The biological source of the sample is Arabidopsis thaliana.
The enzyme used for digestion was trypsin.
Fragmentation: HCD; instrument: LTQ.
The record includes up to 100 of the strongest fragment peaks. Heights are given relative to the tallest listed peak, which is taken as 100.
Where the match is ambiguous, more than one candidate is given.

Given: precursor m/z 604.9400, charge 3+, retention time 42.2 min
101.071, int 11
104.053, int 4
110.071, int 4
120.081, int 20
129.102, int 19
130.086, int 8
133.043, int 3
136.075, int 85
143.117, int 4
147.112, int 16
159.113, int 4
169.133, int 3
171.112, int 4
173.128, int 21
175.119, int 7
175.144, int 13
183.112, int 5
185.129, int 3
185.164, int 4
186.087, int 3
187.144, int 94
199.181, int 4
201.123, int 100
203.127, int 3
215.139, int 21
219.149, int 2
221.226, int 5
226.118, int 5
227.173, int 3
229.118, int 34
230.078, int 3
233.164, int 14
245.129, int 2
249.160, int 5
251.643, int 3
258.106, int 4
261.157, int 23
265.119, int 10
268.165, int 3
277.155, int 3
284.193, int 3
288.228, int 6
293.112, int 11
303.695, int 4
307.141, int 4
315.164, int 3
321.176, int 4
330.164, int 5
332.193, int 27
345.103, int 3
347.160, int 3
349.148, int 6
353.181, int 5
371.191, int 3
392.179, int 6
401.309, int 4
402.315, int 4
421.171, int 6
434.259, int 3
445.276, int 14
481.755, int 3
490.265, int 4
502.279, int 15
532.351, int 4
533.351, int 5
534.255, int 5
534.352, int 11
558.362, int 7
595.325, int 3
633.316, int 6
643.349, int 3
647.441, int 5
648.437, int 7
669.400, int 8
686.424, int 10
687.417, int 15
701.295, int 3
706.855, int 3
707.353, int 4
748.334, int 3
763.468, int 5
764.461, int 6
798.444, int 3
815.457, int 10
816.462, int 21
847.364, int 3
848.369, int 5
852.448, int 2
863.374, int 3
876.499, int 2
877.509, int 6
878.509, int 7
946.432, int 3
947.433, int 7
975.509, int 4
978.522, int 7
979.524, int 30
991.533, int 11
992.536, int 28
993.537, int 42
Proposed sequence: SIYGQLC(cam)QDDMPMVR [0.90]
PTMs: carbamidomethylation on C7; Formula: C75H121N21O25S3; Calculated monoisotopic mass: 1811.8005 Da; Precursor error: -1.3 ppm; Bonds covered: 5 of 14; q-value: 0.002; Neutral mass: 1811.798 Da
What each peak is: 101.071 -> imm Q, 104.053 -> imm M, 133.043 -> imm C(cam), 136.075 -> imm Y, 173.128 -> a2, 175.119 -> y1, 183.112 -> b2-H2O, 201.123 -> b2, 251.643 -> y4(2+), 349.148 -> int(YGQ), 502.279 -> y4, 633.316 -> y5, 863.374 -> y7
Further peaks fit a co-eluting peptide: DLYEQLIANK [z=2] - 147.112 -> y1, 229.118 -> b2, 261.157 -> y2, 332.193 -> y3, 392.179 -> b3, 445.276 -> y4, 558.362 -> y5, 815.457 -> y7, 978.522 -> y8